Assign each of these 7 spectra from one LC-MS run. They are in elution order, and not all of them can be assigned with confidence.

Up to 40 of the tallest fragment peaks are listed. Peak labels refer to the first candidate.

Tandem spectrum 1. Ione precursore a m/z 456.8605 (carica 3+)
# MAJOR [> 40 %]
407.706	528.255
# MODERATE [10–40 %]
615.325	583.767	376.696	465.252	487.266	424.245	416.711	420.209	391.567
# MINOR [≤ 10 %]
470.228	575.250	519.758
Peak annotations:
528.255 → y9-H3PO4²⁺
615.325 → y5
376.696 → y6²⁺
487.266 → y4
420.209 → y7²⁺
470.228 → y4-NH3
Leading candidate: SQS(ph)FSHQQPSR (good)

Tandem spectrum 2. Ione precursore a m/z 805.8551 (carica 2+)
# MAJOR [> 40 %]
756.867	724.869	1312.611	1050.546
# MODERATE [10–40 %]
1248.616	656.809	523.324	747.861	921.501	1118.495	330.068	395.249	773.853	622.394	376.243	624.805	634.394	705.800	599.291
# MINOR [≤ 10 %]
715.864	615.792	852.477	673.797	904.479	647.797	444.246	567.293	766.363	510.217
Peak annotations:
756.867 → prec-H3PO4²⁺
1312.611 → y11-H3PO4
1050.546 → y9-H3PO4
656.809 → y11-H3PO4²⁺
523.324 → y4
921.501 → y8-H3PO4
773.853 → prec-CH4SO²⁺
622.394 → y5
705.800 → y11²⁺
599.291 → y10-H3PO4²⁺
852.477 → y7
673.797 → y11-CH4SO²⁺
Leading candidate: TVDM(ox)ES(ph)TEVFTKK (good) / TVDM(ox)EST(ph)EVFTKK (speculative)

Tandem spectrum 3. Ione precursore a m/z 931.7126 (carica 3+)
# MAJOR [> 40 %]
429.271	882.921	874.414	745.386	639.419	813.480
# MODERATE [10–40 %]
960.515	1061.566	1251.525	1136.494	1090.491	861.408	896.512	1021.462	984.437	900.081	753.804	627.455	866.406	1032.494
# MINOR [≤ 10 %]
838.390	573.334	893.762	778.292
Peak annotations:
639.419 → y6
813.480 → y8
960.515 → y9
1061.566 → y10
778.292 → b7
Leading candidate: LDSSEMDHS(ph)ENEDYTM(ox)SSPLPGKK (speculative) / LDSS(ph)EMDHSENEDYTM(ox)SSPLPGKK (speculative) / LDS(ph)SEMDHSENEDYTM(ox)SSPLPGKK (speculative)

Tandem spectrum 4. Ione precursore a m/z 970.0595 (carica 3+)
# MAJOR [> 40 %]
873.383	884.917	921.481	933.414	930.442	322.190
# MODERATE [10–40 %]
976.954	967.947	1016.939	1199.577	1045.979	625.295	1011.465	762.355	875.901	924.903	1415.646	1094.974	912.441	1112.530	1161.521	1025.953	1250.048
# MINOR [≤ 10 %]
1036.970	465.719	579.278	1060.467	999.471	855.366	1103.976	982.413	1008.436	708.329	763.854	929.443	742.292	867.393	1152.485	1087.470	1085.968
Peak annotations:
884.917 → y16-H3PO4²⁺
930.442 → y8
322.190 → y2
976.954 → y18-H3PO4²⁺
1016.939 → y18-H2O²⁺
1199.577 → y11-H3PO4
625.295 → y5
762.355 → y6
924.903 → y16-H2O²⁺
1415.646 → y13-H3PO4
912.441 → y8-H2O
1112.530 → y10-H3PO4
1025.953 → y18²⁺
465.719 → y8²⁺
1060.467 → y19-H3PO4²⁺
999.471 → y9-H3PO4
1103.976 → y20-H3PO4²⁺
708.329 → y13-H3PO4²⁺
Leading candidate: VDSSTNSS(ph)PSPQQSESLS(ph)PAHTSDFR (fair) / VDSSTNSSPS(ph)PQQSESLS(ph)PAHTSDFR (speculative)

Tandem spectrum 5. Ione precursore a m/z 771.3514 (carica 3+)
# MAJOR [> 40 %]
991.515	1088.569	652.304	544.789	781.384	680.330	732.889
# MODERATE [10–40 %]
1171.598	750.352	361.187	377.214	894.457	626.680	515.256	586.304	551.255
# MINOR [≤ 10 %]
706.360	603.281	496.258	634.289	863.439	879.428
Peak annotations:
991.515 → y9
1088.569 → y10
652.304 → b7-H3PO4
544.789 → y10²⁺
781.384 → y7
680.330 → y6
732.889 → y14-H3PO4²⁺
1171.598 → y11-H3PO4
894.457 → y8
586.304 → y11-H3PO4²⁺
551.255 → b6-H2O
496.258 → y4
Leading candidate: HSSGSLT(ph)PPVT(ph)PPITPSSSFR (tentative) / HSSGS(ph)LTPPVT(ph)PPITPSSSFR (speculative) / HS(ph)SGSLTPPVT(ph)PPITPSSSFR (speculative) / HSS(ph)GSLTPPVT(ph)PPITPSSSFR (speculative)

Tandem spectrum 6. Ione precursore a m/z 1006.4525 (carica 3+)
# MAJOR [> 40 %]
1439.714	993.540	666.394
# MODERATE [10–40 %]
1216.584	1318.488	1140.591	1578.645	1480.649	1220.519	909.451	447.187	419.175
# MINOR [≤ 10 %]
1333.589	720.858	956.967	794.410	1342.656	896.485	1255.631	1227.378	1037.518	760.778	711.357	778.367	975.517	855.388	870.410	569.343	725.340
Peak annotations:
1439.714 → y13
993.540 → y9
666.394 → y6
1318.488 → b11
1140.591 → y10
1578.645 → b13
1480.649 → b13-H3PO4
1220.519 → b11-H3PO4
447.187 → internal FPSD
1333.589 → b12-H3PO4
1342.656 → y12
896.485 → y8
1255.631 → y11
711.357 → y13-H2O²⁺
975.517 → y9-H2O
569.343 → y5
Leading candidate: KTS(ph)FDQDSDVDIFPSDFPTEPPSLPR (speculative) / KTSFDQDS(ph)DVDIFPSDFPTEPPSLPR (speculative) / KT(ph)SFDQDSDVDIFPSDFPTEPPSLPR (speculative)

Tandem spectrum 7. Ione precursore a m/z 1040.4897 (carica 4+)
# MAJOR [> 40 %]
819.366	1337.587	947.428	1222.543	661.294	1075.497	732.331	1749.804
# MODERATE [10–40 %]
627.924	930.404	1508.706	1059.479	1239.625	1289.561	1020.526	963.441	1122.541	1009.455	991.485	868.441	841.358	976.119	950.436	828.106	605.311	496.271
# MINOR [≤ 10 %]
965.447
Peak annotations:
819.366 → y7
1337.587 → y11
947.428 → y8
1222.543 → y10
661.294 → y5
1075.497 → y9
732.331 → y6
1749.804 → b19
930.404 → y8-NH3
1508.706 → b16
1020.526 → b11
Leading candidate: GPLPSPTAGLEESSGQGPSS(ph)PVALLGQVQDFQQSAEC(cam)QPK (fair) / GPLPSPTAGLEESSGQGPS(ph)SPVALLGQVQDFQQSAEC(cam)QPK (speculative)

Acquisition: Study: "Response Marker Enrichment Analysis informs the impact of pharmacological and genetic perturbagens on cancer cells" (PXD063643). Taxon: Homo sapiens. This study builds and validates an enrichment method, Response Marker Enrichment Analysis, for inferring the effects of drugs on cancer cells from proteomics data. In this phosphoproteomics set, three acute myeloid leukaemia cell lines (P31/FUJ, MV4-11, HL-60) were treated with cytarabine for 2, 6 or 24 hours or left as controls, in triplicate, to build compound activity marker signatures. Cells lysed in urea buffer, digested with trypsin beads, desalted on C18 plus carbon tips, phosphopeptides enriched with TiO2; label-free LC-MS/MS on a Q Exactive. The sample: strain: P31/FUJ; material: acute myeloid leukaemia cell line cells; health: acute myeloid leukaemia; extract: phosphopeptide enrichment (TiO2). Proteins were cut into peptides with trypsin. The instrument was Q Exactive.